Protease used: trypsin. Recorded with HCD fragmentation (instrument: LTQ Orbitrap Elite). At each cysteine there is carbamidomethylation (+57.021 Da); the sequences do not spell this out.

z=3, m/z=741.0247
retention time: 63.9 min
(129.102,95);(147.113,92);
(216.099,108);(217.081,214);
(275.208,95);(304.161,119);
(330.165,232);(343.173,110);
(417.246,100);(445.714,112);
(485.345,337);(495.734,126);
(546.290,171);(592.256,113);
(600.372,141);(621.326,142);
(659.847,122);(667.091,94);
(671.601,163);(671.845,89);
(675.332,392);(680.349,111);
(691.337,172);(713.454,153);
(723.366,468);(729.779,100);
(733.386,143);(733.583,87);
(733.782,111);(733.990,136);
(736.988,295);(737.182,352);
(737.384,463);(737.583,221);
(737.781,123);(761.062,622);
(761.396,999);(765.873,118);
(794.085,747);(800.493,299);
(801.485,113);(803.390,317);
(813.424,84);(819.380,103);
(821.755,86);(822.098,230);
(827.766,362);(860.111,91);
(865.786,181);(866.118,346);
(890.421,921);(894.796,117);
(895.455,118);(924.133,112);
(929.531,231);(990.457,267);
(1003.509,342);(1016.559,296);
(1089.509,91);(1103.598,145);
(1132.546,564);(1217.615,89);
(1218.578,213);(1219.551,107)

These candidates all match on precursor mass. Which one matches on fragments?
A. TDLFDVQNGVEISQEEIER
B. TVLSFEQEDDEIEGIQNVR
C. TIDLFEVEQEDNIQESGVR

(A)

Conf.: 99%
Identified fragments: 217.081 is b2, 304.161 is y2, 330.165 is b3, 417.246 is y3, 445.714 is y7^2, 546.290 is y4, 592.256 is b5, 675.332 is y5, 691.337 is b6, 765.873 is y13^2, 803.390 is y6, 819.380 is b7, 890.421 is y7, 990.457 is b9, 1003.509 is y8, 1089.509 is b10, 1132.546 is y9, 1218.578 is b11